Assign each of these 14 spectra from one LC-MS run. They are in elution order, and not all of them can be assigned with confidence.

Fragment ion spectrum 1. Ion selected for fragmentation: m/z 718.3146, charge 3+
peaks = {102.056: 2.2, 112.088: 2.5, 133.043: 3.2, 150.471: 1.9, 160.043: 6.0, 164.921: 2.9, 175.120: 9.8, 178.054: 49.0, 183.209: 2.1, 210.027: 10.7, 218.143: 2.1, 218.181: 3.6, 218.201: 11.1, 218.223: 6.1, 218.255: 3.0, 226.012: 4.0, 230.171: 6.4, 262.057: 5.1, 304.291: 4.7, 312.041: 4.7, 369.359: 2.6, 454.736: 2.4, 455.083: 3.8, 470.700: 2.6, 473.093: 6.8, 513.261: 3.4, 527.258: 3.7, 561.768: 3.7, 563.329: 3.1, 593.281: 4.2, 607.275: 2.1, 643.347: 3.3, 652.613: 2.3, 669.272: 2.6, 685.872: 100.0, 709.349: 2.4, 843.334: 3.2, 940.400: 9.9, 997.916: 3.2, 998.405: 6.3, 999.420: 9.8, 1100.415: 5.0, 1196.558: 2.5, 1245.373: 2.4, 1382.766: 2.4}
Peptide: [+229.1629]-HGRPC[+57.0215]SEC[+57.0215]PSSYGGGC[+57.0215]R
Confidence in the match: 0.80
Not ruled out: other (0.20)
Fragment assignments:
940.40	y9
175.12	y1
230.17	cleaved tag
1100.42	y10
527.26	b7 2+
843.33	y8
133.04	immonium C(cam)
563.33	b3-NH3
669.27	y6
470.70	y9 2+
112.09	immonium R-NH3
102.06	immonium E
607.28	b8 2+

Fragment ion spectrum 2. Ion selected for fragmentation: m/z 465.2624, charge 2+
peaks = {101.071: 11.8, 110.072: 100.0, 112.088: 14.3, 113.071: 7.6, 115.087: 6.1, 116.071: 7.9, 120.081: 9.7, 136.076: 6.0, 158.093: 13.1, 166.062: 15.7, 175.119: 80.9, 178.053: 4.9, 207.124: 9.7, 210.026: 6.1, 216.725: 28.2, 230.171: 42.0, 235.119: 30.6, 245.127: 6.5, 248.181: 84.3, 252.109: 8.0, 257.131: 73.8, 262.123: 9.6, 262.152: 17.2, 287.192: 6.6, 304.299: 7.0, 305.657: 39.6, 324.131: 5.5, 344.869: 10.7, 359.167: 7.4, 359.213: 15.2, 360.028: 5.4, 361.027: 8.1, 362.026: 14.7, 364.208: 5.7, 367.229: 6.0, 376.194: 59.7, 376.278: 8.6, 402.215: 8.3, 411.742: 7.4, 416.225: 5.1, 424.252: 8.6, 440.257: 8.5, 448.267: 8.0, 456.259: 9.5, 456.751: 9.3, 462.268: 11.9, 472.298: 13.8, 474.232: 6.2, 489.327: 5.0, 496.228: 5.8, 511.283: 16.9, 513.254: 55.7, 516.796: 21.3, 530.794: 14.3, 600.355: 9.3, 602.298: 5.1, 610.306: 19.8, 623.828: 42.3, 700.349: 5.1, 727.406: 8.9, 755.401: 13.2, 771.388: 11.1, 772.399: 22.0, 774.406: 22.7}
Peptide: not identified

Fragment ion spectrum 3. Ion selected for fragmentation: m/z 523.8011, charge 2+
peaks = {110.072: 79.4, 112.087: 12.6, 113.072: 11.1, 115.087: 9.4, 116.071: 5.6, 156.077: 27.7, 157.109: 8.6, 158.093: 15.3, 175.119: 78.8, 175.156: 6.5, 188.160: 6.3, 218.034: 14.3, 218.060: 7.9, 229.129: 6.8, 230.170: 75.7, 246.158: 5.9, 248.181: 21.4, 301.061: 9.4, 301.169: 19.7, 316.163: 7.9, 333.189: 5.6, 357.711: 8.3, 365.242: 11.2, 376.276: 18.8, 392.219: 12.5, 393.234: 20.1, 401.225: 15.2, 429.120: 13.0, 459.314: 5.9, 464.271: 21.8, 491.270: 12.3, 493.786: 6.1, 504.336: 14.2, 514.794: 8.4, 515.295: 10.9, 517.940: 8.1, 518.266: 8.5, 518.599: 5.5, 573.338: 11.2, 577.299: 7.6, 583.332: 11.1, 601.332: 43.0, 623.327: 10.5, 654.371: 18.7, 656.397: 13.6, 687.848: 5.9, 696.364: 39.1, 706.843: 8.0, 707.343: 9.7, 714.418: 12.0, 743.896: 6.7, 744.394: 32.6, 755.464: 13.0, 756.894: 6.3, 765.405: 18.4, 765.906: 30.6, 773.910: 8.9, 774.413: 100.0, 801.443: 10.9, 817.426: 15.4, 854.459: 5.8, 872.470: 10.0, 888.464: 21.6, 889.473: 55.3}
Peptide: [+229.1629]-YAHLSAR
Confidence in the match: 0.80
Not ruled out: other (0.20)
Fragment assignments:
110.07	immonium H
175.12	y1
230.17	cleaved tag
601.33	b3
464.27	b2
393.23	b1
654.37	y6
158.09	y1-NH3
401.23	b5 2+
112.09	immonium R-NH3
392.22	b5-H2O 2+
714.42	b4
365.24	a1
573.34	a3
583.33	y5
801.44	b5
515.30	prec-NH3 2+
157.11	y1-H2O
514.79	prec-H2O 2+
357.71	b4 2+
316.16	y3-NH3
229.13	y2-NH3
246.16	y2
333.19	y3

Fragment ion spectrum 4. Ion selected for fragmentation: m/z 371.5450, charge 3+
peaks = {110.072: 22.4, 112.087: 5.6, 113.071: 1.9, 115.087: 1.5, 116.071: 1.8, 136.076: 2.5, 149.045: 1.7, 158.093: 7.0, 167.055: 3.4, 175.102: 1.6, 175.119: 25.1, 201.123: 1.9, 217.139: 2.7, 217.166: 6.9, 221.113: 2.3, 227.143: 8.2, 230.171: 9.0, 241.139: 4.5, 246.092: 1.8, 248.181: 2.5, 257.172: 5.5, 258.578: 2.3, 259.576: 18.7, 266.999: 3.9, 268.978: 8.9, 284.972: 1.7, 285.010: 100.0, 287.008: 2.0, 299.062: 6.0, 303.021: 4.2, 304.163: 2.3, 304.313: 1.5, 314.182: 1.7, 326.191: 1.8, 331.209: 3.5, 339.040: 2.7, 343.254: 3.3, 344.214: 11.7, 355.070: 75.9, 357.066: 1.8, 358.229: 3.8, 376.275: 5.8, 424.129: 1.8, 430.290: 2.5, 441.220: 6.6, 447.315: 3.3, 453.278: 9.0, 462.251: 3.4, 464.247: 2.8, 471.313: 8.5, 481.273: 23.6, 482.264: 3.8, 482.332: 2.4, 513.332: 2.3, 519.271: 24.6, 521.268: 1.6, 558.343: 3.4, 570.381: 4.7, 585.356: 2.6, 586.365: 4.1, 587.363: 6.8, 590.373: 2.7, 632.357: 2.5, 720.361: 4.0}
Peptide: [+229.1629]-NHIGMGVR
Confidence in the match: 0.90
Fragment assignments:
175.12	y1
519.27	y5
481.27	b2
110.07	immonium H
344.21	b1
230.17	cleaved tag
453.28	a2
158.09	y1-NH3
112.09	immonium R-NH3
241.14	b2 2+
331.21	y3
462.25	y4
464.25	b2-NH3
632.36	y6
326.19	b4 2+
246.09	int GMG
314.18	y3-NH3

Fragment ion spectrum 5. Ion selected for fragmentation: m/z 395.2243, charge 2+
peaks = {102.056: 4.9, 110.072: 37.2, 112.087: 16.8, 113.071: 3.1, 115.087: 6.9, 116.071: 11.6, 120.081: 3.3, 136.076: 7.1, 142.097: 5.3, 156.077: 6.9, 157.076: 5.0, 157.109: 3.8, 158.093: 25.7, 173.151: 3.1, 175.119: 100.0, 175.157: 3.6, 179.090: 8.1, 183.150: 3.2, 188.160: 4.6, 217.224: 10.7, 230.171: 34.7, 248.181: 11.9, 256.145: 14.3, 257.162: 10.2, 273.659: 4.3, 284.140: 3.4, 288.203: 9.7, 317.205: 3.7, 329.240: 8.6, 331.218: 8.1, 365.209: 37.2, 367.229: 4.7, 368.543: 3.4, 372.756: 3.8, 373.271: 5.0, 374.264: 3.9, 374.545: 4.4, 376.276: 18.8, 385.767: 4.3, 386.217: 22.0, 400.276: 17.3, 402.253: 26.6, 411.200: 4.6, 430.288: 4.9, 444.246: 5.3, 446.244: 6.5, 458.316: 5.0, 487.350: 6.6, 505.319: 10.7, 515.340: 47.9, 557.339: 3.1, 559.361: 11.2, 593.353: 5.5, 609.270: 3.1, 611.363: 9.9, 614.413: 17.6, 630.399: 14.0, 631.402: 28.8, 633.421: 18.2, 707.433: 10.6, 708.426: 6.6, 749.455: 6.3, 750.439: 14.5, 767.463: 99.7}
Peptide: no reliable match

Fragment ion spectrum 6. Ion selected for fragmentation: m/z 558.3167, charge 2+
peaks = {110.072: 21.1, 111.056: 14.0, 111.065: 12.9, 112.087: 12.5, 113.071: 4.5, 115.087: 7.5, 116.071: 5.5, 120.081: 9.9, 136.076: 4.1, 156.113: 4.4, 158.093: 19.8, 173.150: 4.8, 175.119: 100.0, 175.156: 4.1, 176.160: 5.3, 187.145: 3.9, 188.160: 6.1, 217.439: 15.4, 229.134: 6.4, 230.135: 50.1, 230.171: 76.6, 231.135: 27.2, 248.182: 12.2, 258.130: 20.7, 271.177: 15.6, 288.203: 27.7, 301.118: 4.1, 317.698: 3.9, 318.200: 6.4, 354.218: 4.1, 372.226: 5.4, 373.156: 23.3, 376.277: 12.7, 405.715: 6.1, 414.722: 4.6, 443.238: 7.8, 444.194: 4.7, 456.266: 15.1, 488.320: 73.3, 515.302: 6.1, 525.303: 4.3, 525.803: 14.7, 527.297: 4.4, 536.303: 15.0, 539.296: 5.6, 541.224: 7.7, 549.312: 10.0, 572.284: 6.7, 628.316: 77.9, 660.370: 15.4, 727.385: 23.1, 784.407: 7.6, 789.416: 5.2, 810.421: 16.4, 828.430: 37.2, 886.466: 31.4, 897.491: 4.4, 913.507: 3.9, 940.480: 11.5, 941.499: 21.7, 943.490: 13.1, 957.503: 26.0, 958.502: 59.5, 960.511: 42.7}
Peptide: not identified

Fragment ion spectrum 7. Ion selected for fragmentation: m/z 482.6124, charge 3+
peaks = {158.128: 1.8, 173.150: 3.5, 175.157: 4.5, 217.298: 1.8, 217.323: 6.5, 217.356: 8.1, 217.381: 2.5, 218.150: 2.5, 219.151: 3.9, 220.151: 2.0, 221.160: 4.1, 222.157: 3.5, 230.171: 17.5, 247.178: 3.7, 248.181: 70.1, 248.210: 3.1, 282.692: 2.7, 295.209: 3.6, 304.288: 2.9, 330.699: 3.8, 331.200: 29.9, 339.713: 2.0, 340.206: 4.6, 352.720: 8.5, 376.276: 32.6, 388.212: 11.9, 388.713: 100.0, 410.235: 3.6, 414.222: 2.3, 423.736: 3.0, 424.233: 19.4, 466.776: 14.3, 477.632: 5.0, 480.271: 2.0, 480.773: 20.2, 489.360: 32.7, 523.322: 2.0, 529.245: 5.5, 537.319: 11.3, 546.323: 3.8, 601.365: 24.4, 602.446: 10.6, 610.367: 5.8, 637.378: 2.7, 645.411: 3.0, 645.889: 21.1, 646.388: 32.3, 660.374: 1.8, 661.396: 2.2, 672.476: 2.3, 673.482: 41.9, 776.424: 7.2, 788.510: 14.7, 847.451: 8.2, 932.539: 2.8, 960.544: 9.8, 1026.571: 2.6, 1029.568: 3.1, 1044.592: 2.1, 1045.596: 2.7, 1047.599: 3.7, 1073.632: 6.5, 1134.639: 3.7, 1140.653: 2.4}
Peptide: no reliable match

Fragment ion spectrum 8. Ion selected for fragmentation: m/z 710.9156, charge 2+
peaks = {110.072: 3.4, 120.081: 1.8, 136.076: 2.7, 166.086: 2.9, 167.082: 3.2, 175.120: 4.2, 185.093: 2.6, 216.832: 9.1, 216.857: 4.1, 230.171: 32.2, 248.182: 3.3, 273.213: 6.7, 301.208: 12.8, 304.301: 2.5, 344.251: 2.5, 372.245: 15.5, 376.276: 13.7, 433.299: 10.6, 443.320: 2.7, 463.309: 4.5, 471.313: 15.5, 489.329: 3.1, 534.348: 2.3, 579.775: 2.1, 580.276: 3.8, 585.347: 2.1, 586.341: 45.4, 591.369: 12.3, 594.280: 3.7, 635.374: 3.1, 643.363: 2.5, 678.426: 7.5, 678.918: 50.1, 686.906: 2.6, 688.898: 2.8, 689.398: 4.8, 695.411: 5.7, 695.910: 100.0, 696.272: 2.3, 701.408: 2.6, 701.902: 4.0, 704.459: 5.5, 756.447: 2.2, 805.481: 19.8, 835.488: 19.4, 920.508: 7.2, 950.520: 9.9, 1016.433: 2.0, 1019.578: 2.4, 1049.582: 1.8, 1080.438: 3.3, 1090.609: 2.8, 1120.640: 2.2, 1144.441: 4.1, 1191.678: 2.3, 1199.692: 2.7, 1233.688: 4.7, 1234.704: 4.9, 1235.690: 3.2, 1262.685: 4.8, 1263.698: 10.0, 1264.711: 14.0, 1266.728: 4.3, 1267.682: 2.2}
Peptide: not identified

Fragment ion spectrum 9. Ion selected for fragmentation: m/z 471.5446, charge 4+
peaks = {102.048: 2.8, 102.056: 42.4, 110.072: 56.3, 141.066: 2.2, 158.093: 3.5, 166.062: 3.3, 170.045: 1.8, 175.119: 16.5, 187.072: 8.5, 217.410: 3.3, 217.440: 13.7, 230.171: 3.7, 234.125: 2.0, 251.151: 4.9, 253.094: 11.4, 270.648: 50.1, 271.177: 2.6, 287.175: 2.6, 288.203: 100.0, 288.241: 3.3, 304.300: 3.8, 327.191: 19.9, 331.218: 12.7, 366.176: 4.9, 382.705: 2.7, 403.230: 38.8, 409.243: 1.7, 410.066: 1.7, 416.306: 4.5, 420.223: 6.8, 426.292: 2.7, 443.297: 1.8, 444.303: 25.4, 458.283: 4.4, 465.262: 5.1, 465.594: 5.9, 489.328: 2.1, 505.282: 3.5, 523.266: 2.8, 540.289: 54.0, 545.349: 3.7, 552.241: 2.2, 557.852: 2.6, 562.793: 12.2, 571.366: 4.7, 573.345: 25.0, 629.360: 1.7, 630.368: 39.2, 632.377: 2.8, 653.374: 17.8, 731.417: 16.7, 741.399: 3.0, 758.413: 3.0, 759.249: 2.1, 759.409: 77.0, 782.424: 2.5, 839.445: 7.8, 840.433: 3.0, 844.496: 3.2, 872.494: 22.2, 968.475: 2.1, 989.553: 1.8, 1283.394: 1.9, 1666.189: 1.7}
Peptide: not identified
A peptide near this m/z would explain some peaks: [+229.1629]-TLEGELHDLR (3+), giving y1 175.12, y2 288.20, y3 403.23, b2 444.30, y4 540.29, b3 573.35, b4 630.37, y5 653.37, b5 759.41, b6 872.49, y8 968.48

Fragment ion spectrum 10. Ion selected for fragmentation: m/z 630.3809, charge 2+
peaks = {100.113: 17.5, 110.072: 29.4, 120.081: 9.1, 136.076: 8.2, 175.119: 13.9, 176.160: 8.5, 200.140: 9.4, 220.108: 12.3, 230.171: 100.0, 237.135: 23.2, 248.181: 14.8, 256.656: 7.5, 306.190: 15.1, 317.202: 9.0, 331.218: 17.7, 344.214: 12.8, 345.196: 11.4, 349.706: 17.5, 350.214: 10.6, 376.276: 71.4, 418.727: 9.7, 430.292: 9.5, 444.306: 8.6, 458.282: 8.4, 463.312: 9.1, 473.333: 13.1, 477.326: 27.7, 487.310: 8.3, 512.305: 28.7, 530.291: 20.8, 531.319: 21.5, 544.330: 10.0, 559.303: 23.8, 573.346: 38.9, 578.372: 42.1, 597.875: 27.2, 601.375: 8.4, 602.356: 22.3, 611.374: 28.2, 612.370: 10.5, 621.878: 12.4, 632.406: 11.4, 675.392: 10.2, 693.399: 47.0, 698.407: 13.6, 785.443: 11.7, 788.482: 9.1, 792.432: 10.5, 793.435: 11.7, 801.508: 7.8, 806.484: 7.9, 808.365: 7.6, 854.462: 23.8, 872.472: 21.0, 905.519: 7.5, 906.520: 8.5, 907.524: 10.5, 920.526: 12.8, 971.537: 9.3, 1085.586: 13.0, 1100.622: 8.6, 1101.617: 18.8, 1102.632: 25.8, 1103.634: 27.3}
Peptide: not identified

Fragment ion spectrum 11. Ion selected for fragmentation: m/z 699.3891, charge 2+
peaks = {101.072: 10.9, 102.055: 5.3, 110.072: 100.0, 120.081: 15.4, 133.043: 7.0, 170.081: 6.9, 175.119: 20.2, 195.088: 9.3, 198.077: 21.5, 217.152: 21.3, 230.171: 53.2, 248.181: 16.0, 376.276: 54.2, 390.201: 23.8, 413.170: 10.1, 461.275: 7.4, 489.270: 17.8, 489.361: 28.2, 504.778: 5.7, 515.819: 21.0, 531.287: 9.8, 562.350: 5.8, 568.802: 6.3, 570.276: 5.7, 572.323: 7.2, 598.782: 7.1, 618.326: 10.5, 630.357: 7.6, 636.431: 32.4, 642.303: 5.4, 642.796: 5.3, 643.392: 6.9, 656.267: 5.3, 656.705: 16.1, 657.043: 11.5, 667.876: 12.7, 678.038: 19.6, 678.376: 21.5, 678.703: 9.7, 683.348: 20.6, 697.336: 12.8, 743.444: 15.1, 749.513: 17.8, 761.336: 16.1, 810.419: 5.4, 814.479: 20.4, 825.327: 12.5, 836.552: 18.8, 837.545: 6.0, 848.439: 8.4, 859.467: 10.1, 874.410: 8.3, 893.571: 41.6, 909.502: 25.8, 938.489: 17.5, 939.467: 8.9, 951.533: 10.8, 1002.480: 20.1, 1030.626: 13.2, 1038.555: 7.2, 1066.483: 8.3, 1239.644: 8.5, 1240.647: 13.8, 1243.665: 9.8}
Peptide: [+229.1629]-C[+57.0215]VPSYWK[+229.1629]
Confidence in the match: 0.55
Not ruled out: other (0.45)
Fragment assignments:
376.28	y1
230.17	cleaved tag
909.50	y5
390.20	b1
489.27	b2
461.28	a2
133.04	immonium C(cam)
562.35	y2
Looks chimeric with: [+229.1629]-GEM[+15.9949]M[+15.9949]DLQHGSLFLK[+229.1629] (3+), giving y2 489.36, y3 636.43, y4 749.51, b5 825.33, y6 893.57, y7 1030.63

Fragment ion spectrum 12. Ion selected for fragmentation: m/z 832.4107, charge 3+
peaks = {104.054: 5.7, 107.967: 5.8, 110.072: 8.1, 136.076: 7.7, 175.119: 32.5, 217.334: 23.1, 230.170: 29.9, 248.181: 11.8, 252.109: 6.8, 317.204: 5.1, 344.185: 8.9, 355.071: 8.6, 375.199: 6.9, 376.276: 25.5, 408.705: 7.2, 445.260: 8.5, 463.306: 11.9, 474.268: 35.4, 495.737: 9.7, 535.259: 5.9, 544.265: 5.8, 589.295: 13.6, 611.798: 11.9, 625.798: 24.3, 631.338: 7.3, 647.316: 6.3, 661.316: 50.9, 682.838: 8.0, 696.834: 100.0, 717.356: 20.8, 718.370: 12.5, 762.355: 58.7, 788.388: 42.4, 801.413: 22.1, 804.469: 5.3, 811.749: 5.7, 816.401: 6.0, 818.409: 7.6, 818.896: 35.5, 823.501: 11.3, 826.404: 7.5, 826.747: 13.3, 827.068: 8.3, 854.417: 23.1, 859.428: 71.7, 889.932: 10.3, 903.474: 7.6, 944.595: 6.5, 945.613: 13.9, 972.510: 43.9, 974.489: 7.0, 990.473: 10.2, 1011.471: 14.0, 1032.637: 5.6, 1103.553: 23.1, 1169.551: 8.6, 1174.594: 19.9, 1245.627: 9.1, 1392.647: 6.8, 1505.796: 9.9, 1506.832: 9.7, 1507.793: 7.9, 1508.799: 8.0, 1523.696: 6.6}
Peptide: no peptide assigned

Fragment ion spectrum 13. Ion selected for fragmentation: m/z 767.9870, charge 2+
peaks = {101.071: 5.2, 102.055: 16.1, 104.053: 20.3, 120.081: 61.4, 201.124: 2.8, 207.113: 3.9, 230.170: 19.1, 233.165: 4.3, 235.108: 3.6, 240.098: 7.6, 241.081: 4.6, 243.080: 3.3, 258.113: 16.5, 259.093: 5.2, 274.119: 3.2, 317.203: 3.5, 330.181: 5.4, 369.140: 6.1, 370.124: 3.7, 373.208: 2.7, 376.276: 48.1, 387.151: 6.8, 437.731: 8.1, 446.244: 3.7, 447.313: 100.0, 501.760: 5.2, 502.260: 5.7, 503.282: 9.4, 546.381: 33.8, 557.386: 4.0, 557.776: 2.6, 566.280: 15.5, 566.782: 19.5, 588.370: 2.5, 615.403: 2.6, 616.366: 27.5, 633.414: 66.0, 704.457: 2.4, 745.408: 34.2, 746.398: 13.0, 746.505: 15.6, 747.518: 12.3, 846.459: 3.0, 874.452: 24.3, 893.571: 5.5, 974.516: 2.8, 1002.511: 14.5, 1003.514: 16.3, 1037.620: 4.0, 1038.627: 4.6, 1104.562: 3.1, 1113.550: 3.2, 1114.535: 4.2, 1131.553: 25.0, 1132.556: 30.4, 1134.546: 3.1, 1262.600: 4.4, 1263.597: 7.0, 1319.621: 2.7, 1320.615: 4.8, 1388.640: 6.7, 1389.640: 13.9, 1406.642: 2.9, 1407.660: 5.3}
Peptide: none found
A peptide near this m/z would explain some peaks: [+229.1629]-SWIEEQEMGSFLSVAK[+229.1629] (3+), giving y1 376.28, y2 447.31, b2 503.28, y3 546.38, b3 616.37, y4 633.41, b4 745.41, b5 874.45, y6 893.57, b6 1002.51, y8 1037.62, b7 1131.55, b8 1262.60, b9 1319.62, b10 1406.64

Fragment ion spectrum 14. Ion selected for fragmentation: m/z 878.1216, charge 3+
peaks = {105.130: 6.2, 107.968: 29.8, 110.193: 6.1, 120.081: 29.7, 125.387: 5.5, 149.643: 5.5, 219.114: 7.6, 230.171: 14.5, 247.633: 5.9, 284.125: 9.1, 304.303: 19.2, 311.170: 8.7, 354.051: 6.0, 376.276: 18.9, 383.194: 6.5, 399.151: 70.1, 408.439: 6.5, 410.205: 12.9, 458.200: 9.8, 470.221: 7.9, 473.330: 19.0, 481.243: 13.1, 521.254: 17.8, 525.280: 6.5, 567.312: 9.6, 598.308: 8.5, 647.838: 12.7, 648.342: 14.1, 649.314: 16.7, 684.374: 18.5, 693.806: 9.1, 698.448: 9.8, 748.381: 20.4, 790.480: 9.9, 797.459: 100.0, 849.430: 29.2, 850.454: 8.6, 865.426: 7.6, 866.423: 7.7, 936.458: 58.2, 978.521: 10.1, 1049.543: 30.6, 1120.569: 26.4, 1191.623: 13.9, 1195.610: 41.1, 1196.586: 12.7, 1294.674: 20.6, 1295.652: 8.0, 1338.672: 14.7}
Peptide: [+229.1629]-LPEDLPADDVFAAISTVQMQSR
Confidence in the match: 0.99
Fragment assignments:
797.46	b5
399.15	int PADD
936.46	y8
1195.61	b9
1049.54	y9
120.08	immonium F
849.43	y7
1120.57	y10
1294.67	b10
748.38	y6
684.37	b4
521.25	y4
649.31	y5
1338.67	y12
230.17	cleaved tag
1191.62	y11
284.13	int PAD
219.11	int FA
525.28	y9 2+

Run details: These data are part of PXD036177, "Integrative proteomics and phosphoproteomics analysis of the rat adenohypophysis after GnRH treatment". The biological source of the sample is Rattus norvegicus. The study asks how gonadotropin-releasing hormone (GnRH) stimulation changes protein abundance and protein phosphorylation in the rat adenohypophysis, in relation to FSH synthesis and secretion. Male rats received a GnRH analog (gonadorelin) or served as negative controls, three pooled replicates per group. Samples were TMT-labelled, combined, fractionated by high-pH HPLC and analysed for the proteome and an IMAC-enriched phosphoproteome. Experimental condition: material: adenohypophysis; multiplexed conditions: negative control and GnRH (gonadorelin) treated. The peptides result from digestion with trypsin. Spectra from Q Exactive HF, fragmentation method HCD.